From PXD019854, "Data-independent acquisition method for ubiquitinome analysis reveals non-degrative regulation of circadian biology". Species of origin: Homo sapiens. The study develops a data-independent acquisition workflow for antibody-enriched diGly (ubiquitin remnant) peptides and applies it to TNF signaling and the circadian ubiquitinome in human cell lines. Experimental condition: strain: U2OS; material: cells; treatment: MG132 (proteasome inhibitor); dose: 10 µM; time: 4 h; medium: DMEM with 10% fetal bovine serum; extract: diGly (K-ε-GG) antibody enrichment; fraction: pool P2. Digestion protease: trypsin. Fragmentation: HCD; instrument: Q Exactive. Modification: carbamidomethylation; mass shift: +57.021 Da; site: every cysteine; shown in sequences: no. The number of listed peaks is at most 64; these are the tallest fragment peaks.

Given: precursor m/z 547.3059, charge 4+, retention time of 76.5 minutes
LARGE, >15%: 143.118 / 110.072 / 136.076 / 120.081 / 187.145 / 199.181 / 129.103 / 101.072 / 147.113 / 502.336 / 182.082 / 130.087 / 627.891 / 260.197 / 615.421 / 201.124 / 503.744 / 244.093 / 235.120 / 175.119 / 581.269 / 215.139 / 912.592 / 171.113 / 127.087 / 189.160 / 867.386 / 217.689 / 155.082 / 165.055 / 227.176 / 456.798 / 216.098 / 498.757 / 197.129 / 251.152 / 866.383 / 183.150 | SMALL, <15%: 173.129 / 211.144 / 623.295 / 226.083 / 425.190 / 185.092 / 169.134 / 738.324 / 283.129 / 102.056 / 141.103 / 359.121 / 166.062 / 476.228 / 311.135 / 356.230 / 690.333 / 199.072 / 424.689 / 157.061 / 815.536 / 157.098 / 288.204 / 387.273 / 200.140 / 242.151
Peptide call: NEDISSHLHQIPSLLK[GG]LK
Estimated confidence: almost certain, 99%
Mods: a diglycine remnant of ubiquitin on K16 | Chemical formula: C96H160N28O30 | Mass error: +4.1 ppm | Explained intensity: 32% | Taxon: Homo sapiens | Precursor neutral mass: 2185.194 Da | Residues whose order the peaks leave open: N1-E2, I4-Q10, S13-L14
Peak assignments: 101.072: imm. Q; 102.056: imm. E; 110.072: imm. H; 129.103: y1-H2O; 130.087: y1-NH3; 147.113: y1; 216.098: a2; 226.083: b2-H2O; 244.093: b2; 260.197: y2; 359.121: b3; 456.798: y7²⁺; 502.336: y3; 581.269: b10²⁺; 615.421: y4; 815.536: y6; 912.592: y7